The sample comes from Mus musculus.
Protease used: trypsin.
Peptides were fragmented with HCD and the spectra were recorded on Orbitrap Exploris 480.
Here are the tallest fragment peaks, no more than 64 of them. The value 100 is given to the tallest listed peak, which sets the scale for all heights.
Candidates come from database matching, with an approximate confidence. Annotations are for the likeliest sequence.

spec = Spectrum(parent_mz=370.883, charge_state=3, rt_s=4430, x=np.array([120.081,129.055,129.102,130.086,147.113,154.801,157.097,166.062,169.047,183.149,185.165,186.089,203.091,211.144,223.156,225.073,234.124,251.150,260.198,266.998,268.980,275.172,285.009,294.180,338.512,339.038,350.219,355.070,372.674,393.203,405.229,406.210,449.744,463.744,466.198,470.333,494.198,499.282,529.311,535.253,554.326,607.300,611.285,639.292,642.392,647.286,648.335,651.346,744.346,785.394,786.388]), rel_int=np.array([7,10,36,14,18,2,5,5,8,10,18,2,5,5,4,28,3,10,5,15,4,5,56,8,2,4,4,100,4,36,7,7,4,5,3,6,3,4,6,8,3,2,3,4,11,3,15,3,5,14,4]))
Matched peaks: 147.11 [y1], 275.17 [y3], 406.21 [y4], 535.25 [y5], 648.34 [y6], 785.39 [y7], 393.20 [y7++], 449.74 [y8++], 499.28 [y9++], 129.10 [y1-H2O], 130.09 [y1-NH3], 185.17 [a2], 350.22 [int. VIH]
Likeliest peptide: IVIHLEMGAK
Confidence: 99%
Other candidates: none
PTMs: none
Elemental formula: C50H87N13O13S
Monoisotopic mass: 1109.6267 Da
Explained intensity: 33%
Bond coverage: 8 of 9
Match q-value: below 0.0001
Protein: Carboxypeptidase Q (Cpq, Q9WVJ3)
Location: 250-259
Measured neutral mass: 1109.627 Da
Stretches of unproven order: G8-A9